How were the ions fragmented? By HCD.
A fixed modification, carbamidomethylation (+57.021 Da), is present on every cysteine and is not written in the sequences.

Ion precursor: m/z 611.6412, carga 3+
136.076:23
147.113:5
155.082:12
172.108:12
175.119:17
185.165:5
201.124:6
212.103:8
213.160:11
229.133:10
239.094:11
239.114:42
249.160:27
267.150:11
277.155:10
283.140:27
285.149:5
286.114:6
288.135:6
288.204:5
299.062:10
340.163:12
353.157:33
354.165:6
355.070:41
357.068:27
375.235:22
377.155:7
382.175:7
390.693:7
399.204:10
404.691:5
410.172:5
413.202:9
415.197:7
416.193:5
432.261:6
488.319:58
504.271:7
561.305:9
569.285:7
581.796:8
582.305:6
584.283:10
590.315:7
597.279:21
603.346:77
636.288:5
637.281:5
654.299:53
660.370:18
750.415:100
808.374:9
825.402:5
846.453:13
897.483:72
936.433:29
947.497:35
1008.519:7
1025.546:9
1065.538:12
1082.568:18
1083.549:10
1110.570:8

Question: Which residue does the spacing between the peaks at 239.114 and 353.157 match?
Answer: Measured gap 114.043 versus residue mass 114.043: a match to asparagine (N).

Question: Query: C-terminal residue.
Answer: Arginine (R).

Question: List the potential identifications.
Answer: THNPFGPGQFFDLSIR
Estimated confidence: very high

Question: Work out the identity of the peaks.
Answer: 175.119: y1, 288.204: y2, 375.235: y3, 488.319: y4, 603.346: y5, 750.415: y6, 897.483: y7, 1025.546: y8, 1082.568: y9, 590.315: y10 2+, 239.114: b2, 353.157: b3, 597.279: b5, 654.299: b6, 808.374: b8, 404.691: b8 2+, 936.433: b9, 1008.519: y8-NH3, 504.271: y8-H2O 2+, 1065.538: y9-NH3, 581.796: y10-NH3 2+, 636.288: b6-H2O, 569.285: a5, 155.082: internal GP, 201.124: internal LS, 212.103: internal NP, 283.140: internal PGQ, 340.163: internal GPGQ, 399.204: internal PFGP, 410.172: internal FFD, 416.193: internal NPFG, 584.283: internal PFGPGQ

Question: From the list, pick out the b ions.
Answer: b2, b3, b5, b6, b8 and b9.

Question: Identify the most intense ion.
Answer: mz=750.415; ion=y6; description=the last 6 residues (FDLSIR), charge 1+

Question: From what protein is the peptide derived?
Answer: Galectin-4 (LGALS4, P56470), residues 264 to 279.

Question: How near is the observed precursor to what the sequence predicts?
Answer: Calculated m/z: 611.6408; error: +0.7 ppm.